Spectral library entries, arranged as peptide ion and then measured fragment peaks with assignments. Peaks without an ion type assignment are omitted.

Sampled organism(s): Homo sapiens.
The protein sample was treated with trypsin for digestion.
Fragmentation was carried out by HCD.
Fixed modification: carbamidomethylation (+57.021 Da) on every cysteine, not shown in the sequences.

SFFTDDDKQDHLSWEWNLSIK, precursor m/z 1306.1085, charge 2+
347.2282 : 999 y(3)
235.1075 : 899 b(2)
207.1123 : 842 a(2)
120.0804 : 827 imm. F
1162.5895 : 612 y(9)
574.3557 : 518 y(5)
382.1748 : 504 b(3)
760.4330 : 501 y(6)
460.3126 : 500 y(4)
1449.6331 : 441 b(12)
1527.7439 : 422 y(12)
889.4785 : 397 y(7)
147.1124 : 393 y(1)
1412.7354 : 392 y(11)
129.1017 : 368 y(1)-H2O
1199.4857 : 368 b(10)
159.0914 : 330 imm. W
1851.7833 : 317 b(15)
1537.6626 : 316 b(13) 13C
1275.6709 : 314 y(10)
1336.5524 : 296 b(11)
301.1289 : 293 WN internal
260.1960 : 291 y(2)
1075.5621 : 286 y(8)
1536.6666 : 273 b(13)
1084.4558 : 256 b(9)
917.3873 : 236 b(15)-H2O²⁺
1076.4612 : 236 b(17)²⁺
1421.6414 : 213 a(12)
1318.5425 : 208 b(11)-H2O
403.1606 : 197 SWE internal
316.1287 : 195 WE internal
1176.5260 : 184 b(19)²⁺
249.1227 : 181 FT internal
P(correct): 0.99